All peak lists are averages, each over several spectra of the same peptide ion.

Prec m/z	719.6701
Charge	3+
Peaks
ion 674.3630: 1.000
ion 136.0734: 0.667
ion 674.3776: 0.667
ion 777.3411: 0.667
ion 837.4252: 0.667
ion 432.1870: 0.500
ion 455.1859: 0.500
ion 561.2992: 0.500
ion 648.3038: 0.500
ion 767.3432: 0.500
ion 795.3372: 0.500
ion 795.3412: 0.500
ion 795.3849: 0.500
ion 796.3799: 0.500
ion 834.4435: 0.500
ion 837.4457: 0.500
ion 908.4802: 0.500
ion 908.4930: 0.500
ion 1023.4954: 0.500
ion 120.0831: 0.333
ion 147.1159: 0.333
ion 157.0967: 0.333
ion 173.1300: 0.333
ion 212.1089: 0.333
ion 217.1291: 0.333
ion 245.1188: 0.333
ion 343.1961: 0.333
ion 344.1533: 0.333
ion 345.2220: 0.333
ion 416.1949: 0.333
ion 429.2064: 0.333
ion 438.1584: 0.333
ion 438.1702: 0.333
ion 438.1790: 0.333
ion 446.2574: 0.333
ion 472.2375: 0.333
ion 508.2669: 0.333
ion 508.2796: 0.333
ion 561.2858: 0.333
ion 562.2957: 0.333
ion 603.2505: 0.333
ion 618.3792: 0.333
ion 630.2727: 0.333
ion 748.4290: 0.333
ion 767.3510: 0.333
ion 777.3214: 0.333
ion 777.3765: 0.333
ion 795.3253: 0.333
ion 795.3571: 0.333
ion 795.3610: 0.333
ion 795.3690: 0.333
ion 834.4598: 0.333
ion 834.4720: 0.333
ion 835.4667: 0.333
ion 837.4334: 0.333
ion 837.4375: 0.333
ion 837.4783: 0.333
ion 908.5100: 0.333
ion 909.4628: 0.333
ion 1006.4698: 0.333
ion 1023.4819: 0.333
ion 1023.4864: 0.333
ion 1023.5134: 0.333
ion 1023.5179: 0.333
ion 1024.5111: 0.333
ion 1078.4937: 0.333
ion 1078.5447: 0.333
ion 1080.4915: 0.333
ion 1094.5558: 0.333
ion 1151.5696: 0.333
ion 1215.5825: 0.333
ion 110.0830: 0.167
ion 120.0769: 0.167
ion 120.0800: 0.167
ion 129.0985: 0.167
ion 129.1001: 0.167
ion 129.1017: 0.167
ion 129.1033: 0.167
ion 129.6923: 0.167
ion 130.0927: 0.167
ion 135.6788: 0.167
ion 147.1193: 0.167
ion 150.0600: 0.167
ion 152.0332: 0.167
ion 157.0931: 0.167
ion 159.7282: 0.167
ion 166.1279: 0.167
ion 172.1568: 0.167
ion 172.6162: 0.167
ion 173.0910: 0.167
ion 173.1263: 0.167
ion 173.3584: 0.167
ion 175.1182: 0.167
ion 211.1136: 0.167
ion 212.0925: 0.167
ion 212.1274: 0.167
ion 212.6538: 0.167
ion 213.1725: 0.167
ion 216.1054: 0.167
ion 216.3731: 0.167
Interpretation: FPGGGTMFPNGADAYIDDIAK, probability 0.99
Mods: none
Formula: C97H141N23O31S
Calculated mass: 2155.9885 Da
Explained intensity: 30%
Order not fixed by the main ion series: F1-P2, T6-M7, P9-N10, I19-A20
Annotated peaks: [(147.1159, "y1"), (166.1279, "y3++"), (446.2574, "y4"), (561.2858, "y5"), (674.3776, "y6"), (837.4334, "y7"), (908.4802, "y8"), (1023.4954, "y9"), (1094.5558, "y10"), (1151.5696, "y11"), (245.1188, "b2"), (416.1949, "b5"), (648.3038, "b7"), (795.3571, "b8"), (1006.4698, "b10"), (129.1033, "y1-H2O"), (630.2727, "b7-H2O"), (777.3411, "b8-H2O"), (217.1291, "a2"), (767.3510, "a8"), (212.1089, "internal PGG"), (344.1533, "internal IDD"), (455.1859, "internal PNGAD"), (120.0800, "imm. F"), (136.0734, "imm. Y"), (1024.5111, "y9 isotope")]

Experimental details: Sample organism: Zea mays. Fragmentation | CID.